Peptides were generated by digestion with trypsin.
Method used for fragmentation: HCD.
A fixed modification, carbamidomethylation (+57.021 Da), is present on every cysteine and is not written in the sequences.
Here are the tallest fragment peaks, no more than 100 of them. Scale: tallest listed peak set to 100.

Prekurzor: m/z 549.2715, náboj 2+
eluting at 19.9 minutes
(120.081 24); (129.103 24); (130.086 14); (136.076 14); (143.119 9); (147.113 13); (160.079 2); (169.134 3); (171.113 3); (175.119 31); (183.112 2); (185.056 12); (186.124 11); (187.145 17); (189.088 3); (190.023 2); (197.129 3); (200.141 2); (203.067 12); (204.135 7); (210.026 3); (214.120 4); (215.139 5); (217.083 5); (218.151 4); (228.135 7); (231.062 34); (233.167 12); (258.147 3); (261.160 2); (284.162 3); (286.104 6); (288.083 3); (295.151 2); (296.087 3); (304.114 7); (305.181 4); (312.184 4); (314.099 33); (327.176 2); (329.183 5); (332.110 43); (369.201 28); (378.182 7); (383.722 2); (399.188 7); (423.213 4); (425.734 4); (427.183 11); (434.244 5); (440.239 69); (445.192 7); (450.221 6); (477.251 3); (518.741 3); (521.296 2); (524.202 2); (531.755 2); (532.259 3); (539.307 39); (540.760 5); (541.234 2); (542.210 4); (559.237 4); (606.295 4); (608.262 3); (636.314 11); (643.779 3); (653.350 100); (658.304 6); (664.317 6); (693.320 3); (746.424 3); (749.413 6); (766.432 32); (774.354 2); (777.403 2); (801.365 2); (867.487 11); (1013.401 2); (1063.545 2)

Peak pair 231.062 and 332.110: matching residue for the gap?
Here the gap is 101.048, a match for threonine (T) with its residue mass of 101.048.

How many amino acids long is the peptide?
Residue count: 10.

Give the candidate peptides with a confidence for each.
1) DDTLNVAGHR: confident

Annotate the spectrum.
653.350,y6
440.239,y4
332.110,b3
539.307,y5
231.062,b2
314.099,b3-H2O
766.432,y7
175.119,y1
369.201,y3
187.145,int. TL-CO
203.067,a2
186.124,int. NV-CO
867.487,y8
427.183,b4-H2O
143.119,int. VA-CO
304.114,a3
228.135,int. LN
445.192,b4
749.413,y7-NH3
658.304,b6
329.183,int. TLN
434.244,y8(2+)
540.760,precursor-NH3(2+)
215.139,int. TL
217.083,int. DT
423.213,y4-NH3
559.237,b5
425.734,y8-NH3(2+)
542.210,b5-NH3
214.120,int. NV
197.129,int. TL-H2O
171.113,int. VA
189.088,int. DT-CO
327.176,y6(2+)
383.722,y7(2+)
295.151,y2-NH3
200.141,int. LN-CO